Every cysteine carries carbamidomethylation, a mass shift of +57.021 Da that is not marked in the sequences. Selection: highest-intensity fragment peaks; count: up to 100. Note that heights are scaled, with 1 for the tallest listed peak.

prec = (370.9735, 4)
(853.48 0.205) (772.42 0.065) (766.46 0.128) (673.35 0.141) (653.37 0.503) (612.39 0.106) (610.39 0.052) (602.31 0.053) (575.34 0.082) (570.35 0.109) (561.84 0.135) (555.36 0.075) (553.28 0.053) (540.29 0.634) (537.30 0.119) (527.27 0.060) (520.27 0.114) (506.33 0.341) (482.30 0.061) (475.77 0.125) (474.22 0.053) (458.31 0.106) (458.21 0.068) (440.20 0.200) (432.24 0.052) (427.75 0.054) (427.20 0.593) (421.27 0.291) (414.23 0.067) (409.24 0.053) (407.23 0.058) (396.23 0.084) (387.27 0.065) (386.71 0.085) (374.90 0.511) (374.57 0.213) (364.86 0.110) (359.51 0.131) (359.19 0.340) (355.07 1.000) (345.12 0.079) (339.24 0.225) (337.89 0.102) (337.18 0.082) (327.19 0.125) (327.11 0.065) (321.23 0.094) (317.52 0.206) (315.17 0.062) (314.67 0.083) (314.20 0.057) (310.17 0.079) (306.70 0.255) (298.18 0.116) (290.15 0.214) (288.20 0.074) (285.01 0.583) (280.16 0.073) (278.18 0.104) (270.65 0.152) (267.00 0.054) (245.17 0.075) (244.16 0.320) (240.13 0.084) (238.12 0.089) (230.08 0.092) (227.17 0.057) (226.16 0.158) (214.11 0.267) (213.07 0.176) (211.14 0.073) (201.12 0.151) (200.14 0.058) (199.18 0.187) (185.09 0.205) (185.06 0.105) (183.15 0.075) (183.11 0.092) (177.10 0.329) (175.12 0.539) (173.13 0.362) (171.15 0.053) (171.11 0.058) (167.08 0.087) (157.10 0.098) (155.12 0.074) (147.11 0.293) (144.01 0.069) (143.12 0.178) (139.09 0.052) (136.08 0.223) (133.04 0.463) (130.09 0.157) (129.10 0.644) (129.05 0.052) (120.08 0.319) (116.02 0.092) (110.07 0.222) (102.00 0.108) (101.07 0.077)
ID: KPLIGTVVAKDPDK
Estimated confidence: very high, 99%
Competing matches: none
Mods: none
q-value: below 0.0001
From protein: Cadherin-5 (Cdh5, P55284)
Position in protein: 386-399
Precursor neutral mass: 1479.865 Da
Stretches of unproven order: K1-P2, I4-T6, P12-D13
Fragment assignments:
ion	m/z
y1 +K	147.11
y3 +PD	359.19
y4 +D	474.22
y5 +K	602.31
y6 +A	673.35
y6^2	337.18
y7 +V	772.42
y7^2	386.71
b2 +KP	226.16
b3 +L	339.24
b6 +IGT	610.39
b11^2	561.84
b11^3	374.90
y1-H2O	129.10
y1-NH3	130.09
y8-H2O	853.48
b3-H2O	321.23
Probably co-isolated: CPSIILHDR/3 at m/z 370.86, with y1 175.12, y2 290.15, b3 345.12, b4 458.21, y4 540.29, y5 653.37, y6 766.46

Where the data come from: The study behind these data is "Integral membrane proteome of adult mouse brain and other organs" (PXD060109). The material is from Mus musculus. Recorded for this sample: genotype: wild type; material: lung; extract: integral membrane fraction (carbonate-extracted); time: adult. The proteins had been digested by trypsin.